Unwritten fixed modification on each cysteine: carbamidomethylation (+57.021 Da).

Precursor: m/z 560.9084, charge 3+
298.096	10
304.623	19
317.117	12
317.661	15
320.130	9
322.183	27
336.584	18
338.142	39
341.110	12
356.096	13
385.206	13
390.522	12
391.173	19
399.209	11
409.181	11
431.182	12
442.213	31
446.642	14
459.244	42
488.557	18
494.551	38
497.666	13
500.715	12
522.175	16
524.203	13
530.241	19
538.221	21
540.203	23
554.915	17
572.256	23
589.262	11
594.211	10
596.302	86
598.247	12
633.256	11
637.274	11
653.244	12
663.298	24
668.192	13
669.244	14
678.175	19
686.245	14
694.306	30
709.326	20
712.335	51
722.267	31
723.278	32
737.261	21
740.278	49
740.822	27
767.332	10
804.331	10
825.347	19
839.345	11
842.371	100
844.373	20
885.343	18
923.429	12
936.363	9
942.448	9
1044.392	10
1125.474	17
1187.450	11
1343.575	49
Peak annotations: 322.183 y2 | 459.244 y3 | 596.302 y4 | 842.371 y6 | 572.256 y9(2+) | 1343.575 y11 | 740.822 y12(2+) | 338.142 b3 | 409.181 b4 | 538.221 b5 | 653.244 b6 | 740.278 b7 | 839.345 b8 | 442.213 y3-NH3 | 694.306 y5-NH3 | 825.347 y6-NH3 | 923.429 y7-H2O | 1125.474 y9-H2O | 663.298 y11-H2O(2+) | 767.332 y13-H2O(2+) | 320.130 b3-H2O | 391.173 b4-H2O | 722.267 b7-H2O | 554.915 p-H2O(3+)
Matches: {"EAHAEDSVMDHHFR": 0.99}
Formula: C70H101N23O24S
Monoisotopic mass: 1679.7111 Da
Precursor mass error: -4.6 ppm
Source protein: SERPINE1 mRNA-binding protein 1 (Serbp1, Q9CY58)
Position in protein: 331-344
Species: Mus musculus
Precursor neutral mass: 1679.703 Da
Stretches of unproven order: E1-A2, M9-D10, F13-R14

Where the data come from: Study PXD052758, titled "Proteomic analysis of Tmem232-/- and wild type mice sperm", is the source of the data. Sample from Mus musculus. Sample details: material: sperm from caudal epididymis; time: 8 weeks old; multiplexed genotypes: Tmem232 knockout and wild type. Protein digestion was performed with trypsin. Measurements were performed with timsTOF Pro as the instrument. Where isotope peaks gave a fragment's charge, it was converted to its singly charged m/z.